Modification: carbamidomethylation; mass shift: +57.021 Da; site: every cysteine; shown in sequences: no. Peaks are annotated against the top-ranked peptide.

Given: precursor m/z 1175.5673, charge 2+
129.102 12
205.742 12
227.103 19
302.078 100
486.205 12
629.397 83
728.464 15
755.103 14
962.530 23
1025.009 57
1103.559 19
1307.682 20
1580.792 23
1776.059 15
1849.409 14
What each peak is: 629.40 = y6+, 728.46 = y7+, 1103.56 = y10+, 1307.68 = y12+, 1580.79 = y14+, 1025.01 = y18++, 129.10 = y1-H2O+, 227.10 = internal PE
Proposed sequence: SDVPELECLGFMEDVPGSLKK
Conf.: 0.90
Modifications: only the fixed ones | Molecular formula: C102H164N24O35S2 | Calculated mass: 2349.1232 Da | Mass error: -1.4 ppm | Explained intensity: 57% | Residues the ladder does not order: S1-V3, P4-E7, C8-L9, G10-F11, M12-D14, P16-K21

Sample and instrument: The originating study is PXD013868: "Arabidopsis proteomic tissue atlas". In terms of species, the sample is from Arabidopsis thaliana. The peptides come from proteins digested with trypsin. Mass spectrometer Q Exactive HF, fragmentation HCD.